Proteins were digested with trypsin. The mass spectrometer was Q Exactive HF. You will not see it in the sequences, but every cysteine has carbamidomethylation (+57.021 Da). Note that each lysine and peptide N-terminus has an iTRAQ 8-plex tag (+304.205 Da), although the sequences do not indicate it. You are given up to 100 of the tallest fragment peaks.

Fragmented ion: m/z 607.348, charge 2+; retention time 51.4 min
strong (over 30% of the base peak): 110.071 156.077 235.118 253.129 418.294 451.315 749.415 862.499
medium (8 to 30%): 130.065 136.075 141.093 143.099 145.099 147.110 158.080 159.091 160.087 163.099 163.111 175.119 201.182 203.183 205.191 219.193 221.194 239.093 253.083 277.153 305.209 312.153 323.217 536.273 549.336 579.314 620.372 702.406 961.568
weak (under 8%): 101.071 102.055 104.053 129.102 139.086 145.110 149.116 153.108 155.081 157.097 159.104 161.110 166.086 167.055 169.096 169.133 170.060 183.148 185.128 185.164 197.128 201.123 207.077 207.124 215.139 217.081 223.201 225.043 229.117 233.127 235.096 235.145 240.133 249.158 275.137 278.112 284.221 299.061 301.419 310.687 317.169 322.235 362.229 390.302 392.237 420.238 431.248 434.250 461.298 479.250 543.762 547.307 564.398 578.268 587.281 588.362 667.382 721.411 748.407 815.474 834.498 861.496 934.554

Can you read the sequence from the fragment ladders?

Precursor m/z 607.348 at 2+ works out to 1212.681 Da neutral mass.

b series, N-terminal end first, starting from the mass of a proton (1.007):
b1 418.294: +417.287 = L/I with the terminal +304.21
b2 549.336: +131.042 = M
b3 620.372: +71.036 = A
b4 749.415: +129.043 = E
b5 862.499: +113.084 = L/I
b6 961.568: +99.069 = V
Last b -> MH+ - H2O (whole peptide): 234.11 = maybe A + Y, or F + S, or H + P; order not shown

So far the sequence reads LMAELV<gap 234.11>, with masses in place of the unread parts. Mass does not tell L from I, so L stands for either.

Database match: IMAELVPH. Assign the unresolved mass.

234.11: PH, 234.112 by calculation
Whole peptide: calculated 1212.684 Da, measured 1212.681.

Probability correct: 0.99
Explained peaks:
102.06 → immonium E
104.05 → immonium M
110.07 → immonium H
156.08 → y1
235.12 → y2-H2O
253.13 → y2
390.30 → a1
418.29 → b1
549.34 → b2
620.37 → b3
749.42 → b4
834.50 → a5
862.50 → b5
961.57 → b6